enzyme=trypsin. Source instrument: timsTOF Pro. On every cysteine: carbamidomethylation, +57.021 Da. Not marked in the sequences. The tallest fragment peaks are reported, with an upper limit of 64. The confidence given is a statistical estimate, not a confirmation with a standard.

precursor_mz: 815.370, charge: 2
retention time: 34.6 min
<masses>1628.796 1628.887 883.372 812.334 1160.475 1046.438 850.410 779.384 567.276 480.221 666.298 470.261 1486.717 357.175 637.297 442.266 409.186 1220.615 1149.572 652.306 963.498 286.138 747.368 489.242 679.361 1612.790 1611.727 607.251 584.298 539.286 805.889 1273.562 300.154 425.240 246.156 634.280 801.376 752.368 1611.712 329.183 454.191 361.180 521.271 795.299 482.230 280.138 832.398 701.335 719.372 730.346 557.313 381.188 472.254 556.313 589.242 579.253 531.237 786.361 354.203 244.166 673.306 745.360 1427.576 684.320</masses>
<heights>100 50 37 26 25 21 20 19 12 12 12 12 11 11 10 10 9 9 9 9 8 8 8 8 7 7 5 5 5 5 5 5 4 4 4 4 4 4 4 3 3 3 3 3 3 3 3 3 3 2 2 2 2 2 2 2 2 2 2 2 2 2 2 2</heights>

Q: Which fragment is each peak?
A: 246.156 y2 +AR, 361.180 y3 +D, 489.242 y4 +Q, 652.306 y5 +Y, 812.334 y6 +C, 883.372 y7 +A, 1046.438 y8 +Y, 1160.475 y9 +N, 1273.562 y10 +L, 286.138 b3 +GLD, 357.175 b4 +A, 470.261 b5 +L, 584.298 b6 +N, 747.368 b7 +Y, 795.299 y6-NH3, 567.276 b6-NH3, 730.346 b7-NH3, 801.376 b8-NH3, 329.183 a4, 442.266 a5, 719.372 a7, 300.154 int(LDA)

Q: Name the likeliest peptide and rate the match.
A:
- GLDALNYACYQDAR [99%]
Likely co-fragmented peptide: AAHEAWLPGYMSAPK (2+, m/z 814.90): 244.166 y2, 280.138 b3, 409.186 b4, 480.221 b5, 666.298 b6, 779.384 b7, 850.410 y8, 963.498 y9, 1149.572 y10, 1220.615 y11, 1486.717 y13